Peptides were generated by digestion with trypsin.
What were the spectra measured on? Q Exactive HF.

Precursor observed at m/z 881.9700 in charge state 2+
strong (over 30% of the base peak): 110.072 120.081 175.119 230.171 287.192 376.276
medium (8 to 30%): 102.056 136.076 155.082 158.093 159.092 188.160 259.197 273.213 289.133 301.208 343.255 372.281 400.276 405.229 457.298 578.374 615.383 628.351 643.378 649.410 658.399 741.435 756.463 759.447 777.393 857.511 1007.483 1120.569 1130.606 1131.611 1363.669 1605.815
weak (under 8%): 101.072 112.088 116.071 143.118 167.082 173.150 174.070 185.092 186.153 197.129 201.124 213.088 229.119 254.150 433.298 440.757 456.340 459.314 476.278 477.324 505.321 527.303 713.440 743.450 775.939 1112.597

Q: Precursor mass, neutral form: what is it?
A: Using (m/z − 1.00728) × 2, the mass is 1761.925 Da.

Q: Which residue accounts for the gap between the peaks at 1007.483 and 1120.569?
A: The gap comes to 113.086. The residue that fits is leucine or isoleucine (L/I), residue mass 113.084.

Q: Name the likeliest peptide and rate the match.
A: (+229.16)-GIGWLTEGSVEVMR (90%)

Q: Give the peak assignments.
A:
230.17	tag ion
175.12	y1
287.19	b1
643.38	b4
372.28	a2
457.30	b3
615.38	a4
777.39	y7
400.28	b2
756.46	b5
405.23	y3
857.51	b6
289.13	y2-NH3
1007.48	y9
159.09	immonium W
259.20	a1
1120.57	y10
158.09	y1-NH3
1130.61	b9
102.06	immonium E
1363.67	y12
1112.60	b9-H2O
112.09	immonium R-NH3

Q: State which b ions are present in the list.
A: b1, b2, b3, b4, b5, b6 and b9.

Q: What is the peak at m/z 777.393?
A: m/z 777.393 corresponds to y7, i.e. the last 7 residues (GSVEVMR), charge 1+.

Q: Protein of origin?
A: Nebulin (Neb, A0A571BF58), residues 4360 to 4373.